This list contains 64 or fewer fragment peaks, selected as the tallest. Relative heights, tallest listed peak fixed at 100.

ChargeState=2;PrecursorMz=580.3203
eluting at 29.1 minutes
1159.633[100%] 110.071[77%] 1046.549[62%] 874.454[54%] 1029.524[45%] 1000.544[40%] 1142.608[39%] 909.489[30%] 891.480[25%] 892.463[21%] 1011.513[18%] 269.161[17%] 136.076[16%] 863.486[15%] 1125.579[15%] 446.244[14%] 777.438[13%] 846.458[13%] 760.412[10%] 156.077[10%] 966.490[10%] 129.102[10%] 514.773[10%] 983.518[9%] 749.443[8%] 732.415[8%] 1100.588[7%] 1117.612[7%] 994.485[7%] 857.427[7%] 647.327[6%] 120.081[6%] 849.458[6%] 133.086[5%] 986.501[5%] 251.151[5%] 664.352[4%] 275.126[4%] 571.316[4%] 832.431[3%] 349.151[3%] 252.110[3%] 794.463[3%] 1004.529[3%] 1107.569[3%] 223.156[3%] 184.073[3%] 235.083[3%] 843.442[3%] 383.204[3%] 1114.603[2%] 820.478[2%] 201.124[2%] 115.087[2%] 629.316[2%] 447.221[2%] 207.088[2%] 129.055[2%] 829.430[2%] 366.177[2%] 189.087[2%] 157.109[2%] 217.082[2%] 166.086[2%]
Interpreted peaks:
110.07  imm. H
136.08  imm. Y
251.15  y2-H2O
269.16  y2
366.18  y3-NH3
383.20  y3
446.24  b7²⁺
514.77  b8²⁺
571.32  precursor-H2O²⁺
647.33  b5-NH3
664.35  b5
749.44  a6
760.41  b6-NH3
777.44  b6
863.49  a7
874.45  b7-NH3
891.48  b7
986.50  y8-NH3
1011.51  b8-NH3
1159.63  precursor
Best hit: RRYTSLNHL (confidence 0.99)
PTMs: none
Molecular formula: C50H82N18O14
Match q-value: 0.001

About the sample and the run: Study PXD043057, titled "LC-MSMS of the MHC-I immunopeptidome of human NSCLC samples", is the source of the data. Species: Homo sapiens. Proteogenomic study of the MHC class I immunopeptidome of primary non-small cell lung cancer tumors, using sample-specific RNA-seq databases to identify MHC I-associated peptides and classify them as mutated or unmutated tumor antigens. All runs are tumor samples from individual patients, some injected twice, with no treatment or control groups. Sample conditions: material: lung tumor tissue; clinical group: non-small cell lung carcinoma; extract: MHC class I immunoprecipitation (W6/32), eluted peptides. The workflow contained no protease digestion step. Instrument of acquisition: orbitrap.